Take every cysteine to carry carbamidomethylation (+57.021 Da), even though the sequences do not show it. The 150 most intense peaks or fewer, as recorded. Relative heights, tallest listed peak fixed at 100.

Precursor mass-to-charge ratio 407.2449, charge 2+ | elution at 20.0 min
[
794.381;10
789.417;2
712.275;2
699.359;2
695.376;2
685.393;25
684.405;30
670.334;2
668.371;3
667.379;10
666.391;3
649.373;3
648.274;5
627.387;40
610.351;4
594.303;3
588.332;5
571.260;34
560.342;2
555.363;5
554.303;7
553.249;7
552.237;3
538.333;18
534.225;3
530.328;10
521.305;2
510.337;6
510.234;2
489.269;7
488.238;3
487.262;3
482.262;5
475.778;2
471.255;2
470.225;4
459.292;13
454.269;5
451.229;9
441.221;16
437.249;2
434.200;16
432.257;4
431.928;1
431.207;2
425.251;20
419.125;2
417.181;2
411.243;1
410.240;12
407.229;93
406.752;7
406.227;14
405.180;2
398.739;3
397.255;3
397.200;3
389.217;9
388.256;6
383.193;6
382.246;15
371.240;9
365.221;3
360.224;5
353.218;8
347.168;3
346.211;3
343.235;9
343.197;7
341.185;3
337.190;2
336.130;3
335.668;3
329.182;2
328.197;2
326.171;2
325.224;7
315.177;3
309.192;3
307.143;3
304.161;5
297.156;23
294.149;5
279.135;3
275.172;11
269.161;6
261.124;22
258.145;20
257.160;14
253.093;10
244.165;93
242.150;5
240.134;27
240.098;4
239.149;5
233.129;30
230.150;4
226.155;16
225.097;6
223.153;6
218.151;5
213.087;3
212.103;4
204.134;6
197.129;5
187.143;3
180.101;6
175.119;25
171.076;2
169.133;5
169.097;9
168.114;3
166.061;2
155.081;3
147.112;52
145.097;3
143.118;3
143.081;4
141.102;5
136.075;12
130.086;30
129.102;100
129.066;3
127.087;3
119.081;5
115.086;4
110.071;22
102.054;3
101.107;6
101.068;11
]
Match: KPVEGVGK
Match confidence: 99%
Alternative assignments: none found
PTMs: none
Calculated mass: 812.4756 Da
Precursor mass error: -0.4 ppm
Bonds covered: 6 of 7
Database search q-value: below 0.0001
Precursor neutral mass: 812.475 Da
Residues the ladder does not order: G5-V6
Explained peaks: 101.107 = a1 | 102.054 = imm E | 129.102 = y1-H2O | 130.086 = y1-NH3 | 147.112 = y1 | 204.134 = y2 | 226.155 = b2 | 325.224 = b3 | 343.197 = y7²⁺ | 360.224 = y4 | 398.739 = precursor-NH3²⁺ | 454.269 = b4 | 471.255 = y5-H2O | 489.269 = y5 | 588.332 = y6 | 610.351 = b6 | 649.373 = b7-H2O | 667.379 = b7 | 668.371 = y7-NH3 | 685.393 = y7
Likely interfering peptide: KGPAAIQK, 2+, precursor 406.75. Ions: 275.172 = y2 | 388.256 = y3 | 425.251 = b5 | 459.292 = y4 | 530.328 = y5 | 538.333 = b6 | 627.387 = y6 | 666.391 = b7 | 684.405 = y7

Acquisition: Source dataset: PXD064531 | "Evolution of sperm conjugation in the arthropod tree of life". Recorded for this sample: organism: Cuerna striata; material: spermatostyles (pooled from several males); extract: SDS-PAGE gel slice, in-gel tryptic digest; fraction: gel slice 2. Digestion protease: trypsin. Source instrument: Orbitrap Fusion Lumos.